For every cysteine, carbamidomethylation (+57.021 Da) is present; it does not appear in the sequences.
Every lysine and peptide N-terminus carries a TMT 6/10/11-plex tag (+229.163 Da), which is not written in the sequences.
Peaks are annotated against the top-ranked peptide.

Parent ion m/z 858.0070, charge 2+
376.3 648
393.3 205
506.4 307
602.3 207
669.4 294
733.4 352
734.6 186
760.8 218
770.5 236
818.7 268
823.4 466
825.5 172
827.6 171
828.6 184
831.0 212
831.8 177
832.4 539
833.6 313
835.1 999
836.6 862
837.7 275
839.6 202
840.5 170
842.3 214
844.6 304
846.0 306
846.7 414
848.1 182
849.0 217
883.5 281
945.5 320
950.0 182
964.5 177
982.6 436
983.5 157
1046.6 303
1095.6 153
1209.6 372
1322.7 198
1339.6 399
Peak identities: 376.3 y1 +K | 733.4 y4 +IT[Formyl]D | 832.4 y5 +V | 945.5 y6 +L | 1046.6 y7 +T | 1209.6 y8 +Y | 1322.7 y9 +L | 393.3 b1 +Y | 506.4 b2 +L | 669.4 b3 +Y | 770.5 b4 +T | 883.5 b5 +L | 982.6 b6 +V | 1095.6 b7 +I | 1339.6 b9 +T[Formyl]D | 602.3 y3-H2O | 964.5 b6-H2O | 849.0 p-H2O 2+ | 734.6 y4 13C | 833.6 y5 13C | 983.5 b6 13C
Likeliest peptide: YLYTLVIT[Formyl]DK
Match probability: 90%
Lower-ranked matches: n/a
Chemical formula: C76[13C]8H133N13[15N]2O22 | Calculated mass: 1713.9959 Da | Precursor mass error: +2.1 ppm | Share of listed intensity explained: 51% | Cleavages seen: 8 of 9 | Source protein: Large ribosomal subunit protein eL38 (RPL38, P63173) | Species: Homo sapiens | Observed mass: 1713.999 Da

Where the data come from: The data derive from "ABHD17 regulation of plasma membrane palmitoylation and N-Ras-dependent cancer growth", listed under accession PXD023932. In terms of species, the sample is from Homo sapiens. Conditions of this sample: strain: OCI-AML3; material: cells. Protein cleavage by trypsin. Fragmentation method: CID. Fragments were measured at unit resolution, so match them within 0.5 m/z.